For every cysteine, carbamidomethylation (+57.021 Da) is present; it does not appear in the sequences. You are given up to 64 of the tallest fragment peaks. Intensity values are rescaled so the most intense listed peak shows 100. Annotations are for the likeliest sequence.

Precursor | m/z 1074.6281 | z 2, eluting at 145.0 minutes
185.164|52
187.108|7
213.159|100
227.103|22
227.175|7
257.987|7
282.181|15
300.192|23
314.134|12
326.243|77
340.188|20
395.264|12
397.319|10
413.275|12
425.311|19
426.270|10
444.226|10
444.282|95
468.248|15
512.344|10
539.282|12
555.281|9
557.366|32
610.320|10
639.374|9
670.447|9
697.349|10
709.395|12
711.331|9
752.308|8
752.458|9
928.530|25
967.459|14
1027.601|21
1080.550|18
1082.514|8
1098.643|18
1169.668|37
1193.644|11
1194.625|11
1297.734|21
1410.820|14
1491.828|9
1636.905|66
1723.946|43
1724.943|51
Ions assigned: 444.282 [y4], 557.366 [y5 +L], 670.447 [y6 +I], 928.530 [y8 +EE], 1027.601 [y9 +V], 1098.643 [y10 +A], 1169.668 [y11 +A], 1297.734 [y12 +Q], 1410.820 [y13 +L], 1636.905 [y15 +PE], 1723.946 [y16 +S], 213.159 [b2 +VL], 326.243 [b3 +L], 425.311 [b4 +V], 512.344 [b5 +S], 426.270 [y4-H2O], 185.164 [a2], 397.319 [a4], 187.108 [int. VS], 227.103 [int. PE], 227.175 [int. LL], 282.181 [int. LVS-H2O], 300.192 [int. LVS], 314.134 [int. SPE], 340.188 [int. PEL], 413.275 [int. LLVS], 468.248 [int. PELQ], 539.282 [int. PELQA], 610.320 [int. PELQAA], 1724.943 [y16 isotope]
Match: VLLVSPELQAAVEEILPSLK
Confidence: 99%
Mods: none; Molecular formula: C99H170N22O30; Theoretical neutral mass: 2147.2453 Da; Bonds covered: 13 of 19; Protein: Long-chain fatty acid transport protein 2 (SLC27A2, O14975); Precursor neutral mass: 2147.242 Da

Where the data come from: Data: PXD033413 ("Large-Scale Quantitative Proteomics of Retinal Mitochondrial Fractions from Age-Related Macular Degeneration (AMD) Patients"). Organism(s): Homo sapiens. Sample details: material: retinal pigment epithelium, organelle-enriched fraction; clinical group: early AMD (Minnesota Grading System stage 2). The protease used was trypsin. The mass spectrometer used for acquisition was Orbitrap Fusion Lumos.